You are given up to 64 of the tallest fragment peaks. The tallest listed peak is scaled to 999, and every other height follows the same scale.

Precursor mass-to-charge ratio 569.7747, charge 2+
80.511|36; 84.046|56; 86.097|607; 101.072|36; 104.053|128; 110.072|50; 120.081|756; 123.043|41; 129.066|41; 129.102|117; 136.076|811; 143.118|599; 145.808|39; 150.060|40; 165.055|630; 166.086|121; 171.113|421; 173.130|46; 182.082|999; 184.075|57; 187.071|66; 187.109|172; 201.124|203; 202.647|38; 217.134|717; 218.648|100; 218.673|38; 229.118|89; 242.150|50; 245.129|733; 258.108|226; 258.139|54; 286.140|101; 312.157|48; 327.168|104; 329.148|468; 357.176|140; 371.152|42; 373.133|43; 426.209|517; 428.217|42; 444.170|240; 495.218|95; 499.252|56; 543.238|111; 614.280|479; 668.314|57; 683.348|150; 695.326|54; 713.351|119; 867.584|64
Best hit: AVAGEADVPFY, 99%
PTMs: none | Elemental formula: C53H75N11O17 | Monoisotopic mass: 1137.5342 Da | Error: +0.5 ppm | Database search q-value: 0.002 | Order taken from the database: A1-V2, G4-E5
Labelled peaks: {"84.05": "imm(E-H2O)", "101.07": "int(AG-CO)", "120.08": "imm(F)", "129.07": "int(AG)", "136.08": "imm(Y)", "143.12": "a2", "171.11": "b2", "182.08": "y1", "187.07": "int(GE)", "217.13": "int(PF-CO)", "242.15": "b3", "245.13": "int(PF)", "258.11": "int(AGE)", "286.14": "int(ADV)", "312.16": "int(DVP)", "329.15": "y2", "357.18": "int(VAGE)", "426.21": "y3", "428.22": "b5", "499.25": "b6", "614.28": "b7", "695.33": "b8-H2O", "713.35": "b8"}

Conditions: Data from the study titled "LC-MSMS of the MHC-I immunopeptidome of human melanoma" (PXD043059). Organism of origin: Homo sapiens. No protease was added before measurement. Source instrument: orbitrap.